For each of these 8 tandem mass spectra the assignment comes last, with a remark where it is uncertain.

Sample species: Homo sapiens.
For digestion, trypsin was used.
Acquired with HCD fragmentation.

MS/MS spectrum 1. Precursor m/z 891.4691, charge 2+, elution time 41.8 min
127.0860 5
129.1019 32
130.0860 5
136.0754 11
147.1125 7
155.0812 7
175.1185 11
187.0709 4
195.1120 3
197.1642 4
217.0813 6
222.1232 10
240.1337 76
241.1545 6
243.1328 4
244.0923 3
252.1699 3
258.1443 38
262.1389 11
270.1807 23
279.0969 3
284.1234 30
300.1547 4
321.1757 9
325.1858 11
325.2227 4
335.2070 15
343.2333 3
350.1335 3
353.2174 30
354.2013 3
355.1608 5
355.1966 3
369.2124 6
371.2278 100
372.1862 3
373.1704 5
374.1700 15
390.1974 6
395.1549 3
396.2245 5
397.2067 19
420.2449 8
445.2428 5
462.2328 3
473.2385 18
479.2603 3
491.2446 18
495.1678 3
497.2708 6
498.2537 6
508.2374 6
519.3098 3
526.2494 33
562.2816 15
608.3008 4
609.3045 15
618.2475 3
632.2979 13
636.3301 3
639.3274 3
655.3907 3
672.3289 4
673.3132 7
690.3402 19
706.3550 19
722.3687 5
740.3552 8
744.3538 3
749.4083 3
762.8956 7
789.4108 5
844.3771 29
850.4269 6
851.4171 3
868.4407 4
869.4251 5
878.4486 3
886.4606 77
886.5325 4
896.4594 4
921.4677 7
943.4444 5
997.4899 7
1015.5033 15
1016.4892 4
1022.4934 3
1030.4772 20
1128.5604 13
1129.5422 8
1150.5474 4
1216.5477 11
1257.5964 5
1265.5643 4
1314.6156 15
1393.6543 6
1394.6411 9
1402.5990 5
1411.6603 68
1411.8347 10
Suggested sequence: EKLPGELEPVQATQN[+0.9840]K
Est. probability: 98%
Monoisotopic mass: 1780.9207 Da
Error: +1.7 ppm
Neutral mass: 1780.924 Da
Stretches of unproven order: E1-K2, P4-L7
Ion assignments: 147.1125 (y(1) +K); 262.1389 (y(2) +N[+0.9840]); 390.1974 (y(3) +Q); 491.2446 (y(4) +T); 562.2816 (y(5) +A); 690.3402 (y(6) +Q); 789.4108 (y(7) +V); 886.4606 (y(8) +P); 1015.5033 (y(9) +E); 706.3550 (y(13)++); 762.8956 (y(14)++ +L); 258.1443 (b(2) +EK); 371.2278 (b(3) +L); 129.1019 (y(1)-H2O); 130.0860 (y(1)-NH3); 372.1862 (y(3)-H2O); 373.1704 (y(3)-NH3); 473.2385 (y(4)-H2O); 672.3289 (y(6)-H2O); 673.3132 (y(6)-NH3); 997.4899 (y(9)-H2O); 240.1337 (b(2)-H2O); 353.2174 (b(3)-H2O); 354.2013 (b(3)-NH3); 636.3301 (b(6)-H2O); 343.2333 (a(3)); 127.0860 (int PG-CO); 155.0812 (int PG); 187.0709 (int GE); 243.1328 (int EL); 244.0923 (int QN[+0.9840]); 284.1234 (int PGE); 300.1547 (int GEL); 325.1858 (int PVQ); 396.2245 (int PVQA); 397.2067 (int LPGE); 497.2708 (int PVQAT); 526.2494 (int PGELE)

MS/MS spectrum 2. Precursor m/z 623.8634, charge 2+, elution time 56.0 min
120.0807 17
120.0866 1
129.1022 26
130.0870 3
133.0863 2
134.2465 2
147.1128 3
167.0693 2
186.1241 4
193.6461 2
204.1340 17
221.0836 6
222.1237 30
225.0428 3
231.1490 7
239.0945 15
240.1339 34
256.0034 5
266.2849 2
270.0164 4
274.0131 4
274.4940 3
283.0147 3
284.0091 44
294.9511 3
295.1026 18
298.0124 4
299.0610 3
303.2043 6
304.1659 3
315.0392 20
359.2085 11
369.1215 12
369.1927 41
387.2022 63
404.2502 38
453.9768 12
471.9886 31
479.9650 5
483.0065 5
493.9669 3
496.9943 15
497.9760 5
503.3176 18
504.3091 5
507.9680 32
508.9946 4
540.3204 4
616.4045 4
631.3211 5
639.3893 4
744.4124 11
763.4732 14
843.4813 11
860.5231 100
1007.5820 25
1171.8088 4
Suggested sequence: [-17.0265]-QKFPFLVTVGK
Est. probability: 99%
Monoisotopic mass: 1245.7121 Da
Error: +0.1 ppm
Neutral mass: 1245.712 Da
Stretches of unproven order: Q1-K2
Ion assignments: 147.1128 (y(1) +K); 204.1340 (y(2) +G); 303.2043 (y(3) +V); 404.2502 (y(4) +T); 503.3176 (y(5) +V); 616.4045 (y(6) +L); 763.4732 (y(7) +F); 860.5231 (y(8) +P); 1007.5820 (y(9) +F); 504.3091 (y(9)++); 240.1339 (b(2) +[-17.0265]-QK); 387.2022 (b(3) +F); 631.3211 (b(5) +PF); 744.4124 (b(6) +L); 843.4813 (b(7) +V); 129.1022 (y(1)-H2O); 130.0870 (y(1)-NH3); 186.1241 (y(2)-H2O); 222.1237 (b(2)-H2O); 369.1927 (b(3)-H2O); 359.2085 (a(3)); 120.0807 (Imm-F)

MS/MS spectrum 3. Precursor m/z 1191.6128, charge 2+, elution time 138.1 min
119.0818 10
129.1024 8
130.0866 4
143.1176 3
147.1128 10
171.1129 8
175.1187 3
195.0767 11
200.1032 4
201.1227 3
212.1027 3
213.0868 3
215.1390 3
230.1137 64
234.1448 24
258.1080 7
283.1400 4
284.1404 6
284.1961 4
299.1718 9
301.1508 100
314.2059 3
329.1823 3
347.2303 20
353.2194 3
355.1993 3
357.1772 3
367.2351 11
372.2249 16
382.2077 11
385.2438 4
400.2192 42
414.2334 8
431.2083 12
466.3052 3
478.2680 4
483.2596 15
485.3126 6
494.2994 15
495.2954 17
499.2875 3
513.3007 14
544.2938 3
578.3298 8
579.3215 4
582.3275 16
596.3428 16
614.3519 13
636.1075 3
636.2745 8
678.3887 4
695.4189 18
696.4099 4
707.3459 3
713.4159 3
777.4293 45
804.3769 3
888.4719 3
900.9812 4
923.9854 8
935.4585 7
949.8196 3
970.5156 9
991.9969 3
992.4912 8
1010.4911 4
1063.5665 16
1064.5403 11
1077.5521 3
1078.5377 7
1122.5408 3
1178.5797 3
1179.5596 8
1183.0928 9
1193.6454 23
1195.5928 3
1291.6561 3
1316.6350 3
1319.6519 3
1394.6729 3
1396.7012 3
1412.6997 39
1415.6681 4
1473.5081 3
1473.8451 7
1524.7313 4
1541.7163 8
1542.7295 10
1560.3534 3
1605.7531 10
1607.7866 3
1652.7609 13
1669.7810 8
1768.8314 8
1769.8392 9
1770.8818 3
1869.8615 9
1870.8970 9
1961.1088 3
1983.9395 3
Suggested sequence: TQAVLTVQEPHDGTQPWFISK
Est. probability: 99%
Monoisotopic mass: 2381.2016 Da
Error: +4.0 ppm
Neutral mass: 2381.211 Da
Stretches of unproven order: T1-Q2, P10-H11, G13-Q15, P16-W17
Ion assignments: 147.1128 (y(1) +K); 234.1448 (y(2) +S); 347.2303 (y(3) +I); 494.2994 (y(4) +F); 777.4293 (y(6) +PW); 1063.5665 (y(9) +GTQ); 1178.5797 (y(10) +D); 1412.6997 (y(12) +PH); 1541.7163 (y(13) +E); 1669.7810 (y(14) +Q); 1768.8314 (y(15) +V); 935.4585 (y(16)++ +T); 991.9969 (y(17)++ +L); 230.1137 (b(2) +TQ); 301.1508 (b(3) +A); 400.2192 (b(4) +V); 513.3007 (b(5) +L); 614.3519 (b(6) +T); 713.4159 (b(7) +V); 970.5156 (b(9) +QE); 1319.6519 (b(12) +PHD); 129.1024 (y(1)-H2O); 130.0866 (y(1)-NH3); 888.4719 (y(7)-NH3); 1394.6729 (y(12)-H2O); 1524.7313 (y(13)-NH3); 1652.7609 (y(14)-NH3); 212.1027 (b(2)-H2O); 213.0868 (b(2)-NH3); 283.1400 (b(3)-H2O); 382.2077 (b(4)-H2O); 495.2954 (b(5)-H2O); 596.3428 (b(6)-H2O); 695.4189 (b(7)-H2O); 1870.8970 (b(17)-H2O); 372.2249 (a(4)); 1291.6561 (a(12)); 1183.0928 (precursor-NH3++); 143.1176 (int AV-CO); 171.1129 (int AV); 200.1032 (int QA); 201.1227 (int TV); 215.1390 (int LT); 258.1080 (int QE); 284.1404 (int PW); 284.1961 (int AVL); 299.1718 (int QAV); 314.2059 (int VLT); 329.1823 (int TVQ); 357.1772 (int VQE); 385.2438 (int AVLT); 431.2083 (int PWF); 544.2938 (int PWFI); 636.2745 (int PHDGTQ); 992.4912 (y(17)++ M+1); 1542.7295 (y(13) M+1); 1769.8392 (y(15) M+1)

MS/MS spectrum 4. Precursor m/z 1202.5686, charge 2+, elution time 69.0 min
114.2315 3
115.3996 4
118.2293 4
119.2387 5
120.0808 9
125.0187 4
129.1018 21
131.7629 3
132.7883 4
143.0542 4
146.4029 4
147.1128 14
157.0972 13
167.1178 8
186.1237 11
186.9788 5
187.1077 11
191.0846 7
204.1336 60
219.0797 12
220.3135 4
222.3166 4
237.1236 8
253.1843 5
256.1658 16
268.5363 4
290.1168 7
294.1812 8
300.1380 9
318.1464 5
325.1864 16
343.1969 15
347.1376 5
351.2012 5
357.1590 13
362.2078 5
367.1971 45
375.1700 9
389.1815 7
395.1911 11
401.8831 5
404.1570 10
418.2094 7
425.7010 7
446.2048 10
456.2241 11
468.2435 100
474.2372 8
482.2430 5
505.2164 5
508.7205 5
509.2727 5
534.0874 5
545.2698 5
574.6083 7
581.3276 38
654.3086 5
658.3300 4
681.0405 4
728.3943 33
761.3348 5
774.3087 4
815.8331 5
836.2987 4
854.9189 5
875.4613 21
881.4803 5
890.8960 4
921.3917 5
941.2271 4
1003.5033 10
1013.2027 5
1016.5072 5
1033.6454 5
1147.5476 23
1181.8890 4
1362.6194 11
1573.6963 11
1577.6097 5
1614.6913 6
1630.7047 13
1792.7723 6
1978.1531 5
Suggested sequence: GVVSMANN[+0.9840]GPNTNGSQFFITYGK
Est. probability: 60%
Runners-up: GVVSMANNGPNTN[+0.9840]GSQFFITYGK 20%; GVVSMAN[+0.9840]NGPNTNGSQFFITYGK 10%; GVVSMANNGPN[+0.9840]TNGSQFFITYGK 5%
Neutral mass: 2403.123 Da
Ion assignments, assuming the first: 147.1128 (y(1) +K); 204.1336 (y(2) +G); 367.1971 (y(3) +Y); 468.2435 (y(4) +T); 581.3276 (y(5) +I); 728.3943 (y(6) +F); 875.4613 (y(7) +F); 157.0972 (b(2) +GV); 256.1658 (b(3) +V); 343.1969 (b(4) +S); 474.2372 (b(5) +M); 545.2698 (b(6) +A); 186.1237 (y(2)-H2O); 187.1077 (y(2)-NH3); 325.1864 (b(4)-H2O); 456.2241 (b(5)-H2O); 129.1018 (a(2)); 191.0846 (int SM-CO); 219.0797 (int SM); 290.1168 (int SMA); 300.1380 (int VSM-H2O); 318.1464 (int VSM); 362.2078 (int FIT); 389.1815 (int VSMA); 404.1570 (int SMAN); 509.2727 (int FFIT); 120.0808 (Imm-F)

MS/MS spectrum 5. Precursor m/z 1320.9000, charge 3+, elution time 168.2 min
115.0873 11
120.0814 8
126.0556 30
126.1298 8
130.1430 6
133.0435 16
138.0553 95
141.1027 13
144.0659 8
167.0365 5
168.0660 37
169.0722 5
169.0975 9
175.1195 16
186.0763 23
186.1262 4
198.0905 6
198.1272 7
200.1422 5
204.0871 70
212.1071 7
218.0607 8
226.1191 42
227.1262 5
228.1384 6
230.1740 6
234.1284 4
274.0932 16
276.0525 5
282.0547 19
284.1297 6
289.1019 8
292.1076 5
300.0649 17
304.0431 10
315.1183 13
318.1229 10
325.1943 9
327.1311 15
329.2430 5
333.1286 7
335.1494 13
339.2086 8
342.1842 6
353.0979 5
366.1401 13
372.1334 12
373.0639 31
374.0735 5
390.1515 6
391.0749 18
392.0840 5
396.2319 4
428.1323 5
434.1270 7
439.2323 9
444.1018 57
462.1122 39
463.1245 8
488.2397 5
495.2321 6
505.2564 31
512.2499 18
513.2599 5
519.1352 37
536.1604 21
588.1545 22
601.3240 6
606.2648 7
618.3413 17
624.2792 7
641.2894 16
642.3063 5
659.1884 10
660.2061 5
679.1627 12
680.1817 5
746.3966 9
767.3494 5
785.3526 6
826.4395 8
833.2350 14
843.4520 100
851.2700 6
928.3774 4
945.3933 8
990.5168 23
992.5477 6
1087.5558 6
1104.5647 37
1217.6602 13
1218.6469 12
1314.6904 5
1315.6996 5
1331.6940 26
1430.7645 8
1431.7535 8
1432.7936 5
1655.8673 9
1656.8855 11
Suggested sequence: C[+57.0215]C[+57.0215]SAGC[+57.0215]ATFC[+57.0215]SLPNDK[+43.0058]EGSC[+57.0215]PQVNINFPQLGLC[+57.0215]R
Est. probability: 90%
Monoisotopic mass: 3959.6940 Da
Error: -4.0 ppm
Neutral mass: 3959.678 Da
Stretches of unproven order: C1-G5, C6-C20, P21-Q22, G31-L32
Ion assignments: 175.1195 (y(1) +R); 335.1494 (y(2) +C[+57.0215]); 505.2564 (y(4) +GL); 618.3413 (y(5) +L); 746.3966 (y(6) +Q); 843.4520 (y(7) +P); 990.5168 (y(8) +F); 1104.5647 (y(9) +N); 1217.6602 (y(10) +I); 1331.6940 (y(11) +N); 1430.7645 (y(12) +V); 1655.8673 (y(14) +PQ); 536.1604 (b(5)); 318.1229 (y(2)-NH3); 133.0435 (a(1)); 327.1311 (int PND); 439.2323 (int PQVN); 120.0814 (Imm-F)

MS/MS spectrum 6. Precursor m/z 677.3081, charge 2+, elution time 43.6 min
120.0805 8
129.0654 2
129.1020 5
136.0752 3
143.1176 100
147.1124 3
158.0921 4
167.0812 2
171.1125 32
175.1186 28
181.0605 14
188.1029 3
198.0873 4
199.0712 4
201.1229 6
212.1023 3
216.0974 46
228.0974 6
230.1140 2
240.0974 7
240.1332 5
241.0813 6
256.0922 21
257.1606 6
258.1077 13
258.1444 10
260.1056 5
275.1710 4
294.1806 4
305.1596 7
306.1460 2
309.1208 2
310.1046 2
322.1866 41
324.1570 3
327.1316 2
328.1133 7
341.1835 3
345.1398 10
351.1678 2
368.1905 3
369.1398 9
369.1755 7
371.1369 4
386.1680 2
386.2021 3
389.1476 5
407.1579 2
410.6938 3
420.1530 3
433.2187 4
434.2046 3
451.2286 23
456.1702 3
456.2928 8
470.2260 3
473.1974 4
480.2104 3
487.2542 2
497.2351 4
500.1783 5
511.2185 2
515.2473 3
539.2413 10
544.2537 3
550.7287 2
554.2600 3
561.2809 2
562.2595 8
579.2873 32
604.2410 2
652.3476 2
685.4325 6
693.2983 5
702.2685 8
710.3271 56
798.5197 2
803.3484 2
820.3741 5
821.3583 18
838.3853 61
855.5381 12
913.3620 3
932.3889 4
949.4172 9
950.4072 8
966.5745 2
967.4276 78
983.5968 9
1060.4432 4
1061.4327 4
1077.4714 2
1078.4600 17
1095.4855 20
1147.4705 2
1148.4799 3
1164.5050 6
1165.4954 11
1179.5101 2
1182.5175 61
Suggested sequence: GISQEQMQEFR with an M+1 precursor
Est. probability: 90%
Monoisotopic mass: 1351.6190 Da
Neutral mass: 1352.602 Da (M+1 peak)
Stretches of unproven order: G1-I2
Ion assignments: 175.1186 (y(1) +R); 322.1866 (y(2) +F); 451.2286 (y(3) +E); 579.2873 (y(4) +Q); 710.3271 (y(5) +M); 838.3853 (y(6) +Q); 967.4276 (y(7) +E); 1095.4855 (y(8) +Q); 1182.5175 (y(9) +S); 171.1125 (b(2) +GI); 258.1444 (b(3) +S); 386.2021 (b(4) +Q); 515.2473 (b(5) +E); 158.0921 (y(1)-NH3); 305.1596 (y(2)-NH3); 433.2187 (y(3)-H2O); 434.2046 (y(3)-NH3); 561.2809 (y(4)-H2O); 562.2595 (y(4)-NH3); 693.2983 (y(5)-NH3); 820.3741 (y(6)-H2O); 821.3583 (y(6)-NH3); 410.6938 (y(6)-H2O++); 949.4172 (y(7)-H2O); 950.4072 (y(7)-NH3); 1077.4714 (y(8)-H2O); 1078.4600 (y(8)-NH3); 539.2413 (y(8)-H2O++); 1164.5050 (y(9)-H2O); 1165.4954 (y(9)-NH3); 240.1332 (b(3)-H2O); 368.1905 (b(4)-H2O); 369.1755 (b(4)-NH3); 497.2351 (b(5)-H2O); 143.1176 (a(2)); 188.1029 (int SQ-CO); 198.0873 (int SQ-H2O); 201.1229 (int IS); 216.0974 (int SQ); 230.1140 (int QE-CO); 240.0974 (int QE-H2O); 258.1077 (int QE); 260.1056 (int QM); 327.1316 (int SQE-H2O); 345.1398 (int SQE); 371.1369 (int EQM-H2O); 386.1680 (int QEQ); 389.1476 (int EQM); 473.1974 (int SQEQ); 120.0805 (Imm-F)

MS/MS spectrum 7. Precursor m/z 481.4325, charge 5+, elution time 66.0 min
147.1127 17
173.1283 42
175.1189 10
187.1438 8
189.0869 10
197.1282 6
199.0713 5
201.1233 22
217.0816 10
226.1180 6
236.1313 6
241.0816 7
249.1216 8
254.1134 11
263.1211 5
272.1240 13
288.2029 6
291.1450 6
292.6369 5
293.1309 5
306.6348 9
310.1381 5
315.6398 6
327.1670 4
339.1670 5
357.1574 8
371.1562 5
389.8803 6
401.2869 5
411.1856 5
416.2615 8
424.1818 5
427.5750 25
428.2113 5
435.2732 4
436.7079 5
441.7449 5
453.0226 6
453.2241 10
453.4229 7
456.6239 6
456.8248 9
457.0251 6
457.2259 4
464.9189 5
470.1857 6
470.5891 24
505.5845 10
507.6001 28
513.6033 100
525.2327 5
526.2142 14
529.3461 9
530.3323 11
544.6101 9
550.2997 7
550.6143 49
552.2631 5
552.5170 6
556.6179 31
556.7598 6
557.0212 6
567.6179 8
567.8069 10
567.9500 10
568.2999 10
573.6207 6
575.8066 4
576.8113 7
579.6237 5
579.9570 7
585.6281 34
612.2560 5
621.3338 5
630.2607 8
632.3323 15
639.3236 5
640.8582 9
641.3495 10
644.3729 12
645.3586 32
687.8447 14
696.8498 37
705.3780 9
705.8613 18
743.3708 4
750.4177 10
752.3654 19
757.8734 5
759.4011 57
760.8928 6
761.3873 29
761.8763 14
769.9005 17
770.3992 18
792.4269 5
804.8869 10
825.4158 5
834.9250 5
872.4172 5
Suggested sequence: [+42.0106]-M[+15.9949]KDTDSEEEIREAFRVFDK
Est. probability: 90%
Monoisotopic mass: 2402.1060 Da
Error: +8.4 ppm
Neutral mass: 2402.126 Da
Stretches of unproven order: M1-D5, R11-E12, A13-D18
Ion assignments: 147.1127 (y(1) +K); 441.7449 (y(7)++); 389.8803 (y(9)+++ +RE); 640.8582 (y(10)++ +I); 427.5750 (y(10)+++); 705.3780 (y(11)++ +E); 470.5891 (y(11)+++); 769.9005 (y(12)++ +E); 513.6033 (y(12)+++); 556.6179 (y(13)+++ +E); 585.6281 (y(14)+++ +S); 575.8066 (y(9)-NH3++); 760.8928 (y(12)-H2O++); 761.3873 (y(12)-NH3++); 825.4158 (y(13)-H2O++); 770.3992 (y(12)++ M+1)

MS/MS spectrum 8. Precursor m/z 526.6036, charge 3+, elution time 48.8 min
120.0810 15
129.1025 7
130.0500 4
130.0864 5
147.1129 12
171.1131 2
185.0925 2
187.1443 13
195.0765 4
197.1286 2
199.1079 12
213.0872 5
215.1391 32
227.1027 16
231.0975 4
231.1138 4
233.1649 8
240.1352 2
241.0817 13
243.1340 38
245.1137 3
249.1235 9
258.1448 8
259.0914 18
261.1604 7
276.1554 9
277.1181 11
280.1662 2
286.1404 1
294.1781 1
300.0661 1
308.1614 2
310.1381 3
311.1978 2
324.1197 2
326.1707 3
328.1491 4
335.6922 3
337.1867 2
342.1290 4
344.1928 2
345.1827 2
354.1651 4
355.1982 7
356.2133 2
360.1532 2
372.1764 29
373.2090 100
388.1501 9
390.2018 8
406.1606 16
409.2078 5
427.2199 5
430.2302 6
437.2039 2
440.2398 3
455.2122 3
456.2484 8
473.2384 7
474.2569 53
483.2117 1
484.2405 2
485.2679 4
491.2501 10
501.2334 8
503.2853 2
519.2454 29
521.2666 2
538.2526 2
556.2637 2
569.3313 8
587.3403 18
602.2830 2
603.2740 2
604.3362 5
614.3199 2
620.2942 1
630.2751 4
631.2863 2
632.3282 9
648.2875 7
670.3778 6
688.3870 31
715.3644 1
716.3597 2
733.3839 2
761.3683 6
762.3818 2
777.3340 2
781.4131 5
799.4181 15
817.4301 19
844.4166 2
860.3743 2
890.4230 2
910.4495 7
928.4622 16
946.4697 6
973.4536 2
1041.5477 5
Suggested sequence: IEEFLEETLTPEK
Est. probability: 99%
Monoisotopic mass: 1576.7872 Da
Error: +1.1 ppm
Neutral mass: 1576.789 Da
Stretches of unproven order: I1-E2
Ion assignments: 147.1129 (y(1) +K); 276.1554 (y(2) +E); 373.2090 (y(3) +P); 474.2569 (y(4) +T); 587.3403 (y(5) +L); 688.3870 (y(6) +T); 817.4301 (y(7) +E); 946.4697 (y(8) +E); 243.1340 (b(2) +IE); 372.1764 (b(3) +E); 519.2454 (b(4) +F); 632.3282 (b(5) +L); 761.3683 (b(6) +E); 129.1025 (y(1)-H2O); 130.0864 (y(1)-NH3); 258.1448 (y(2)-H2O); 355.1982 (y(3)-H2O); 456.2484 (y(4)-H2O); 569.3313 (y(5)-H2O); 670.3778 (y(6)-H2O); 335.6922 (y(6)-H2O++); 799.4181 (y(7)-H2O); 928.4622 (y(8)-H2O); 1041.5477 (y(9)-H2O); 354.1651 (b(3)-H2O); 501.2334 (b(4)-H2O); 614.3199 (b(5)-H2O); 973.4536 (b(8)-H2O); 215.1391 (a(2)); 491.2501 (a(4)); 604.3362 (a(5)); 171.1131 (int TP-CO); 199.1079 (int TP); 213.0872 (int ET-H2O); 227.1027 (int PE); 231.0975 (int ET); 233.1649 (int FL-CO); 241.0817 (int EE-H2O); 249.1235 (int EF-CO); 259.0914 (int EE); 261.1604 (int FL); 277.1181 (int EF); 310.1381 (int TPE-H2O); 328.1491 (int TPE); 388.1501 (int EEF-H2O); 390.2018 (int EFL); 406.1606 (int EEF); 120.0810 (Imm-F)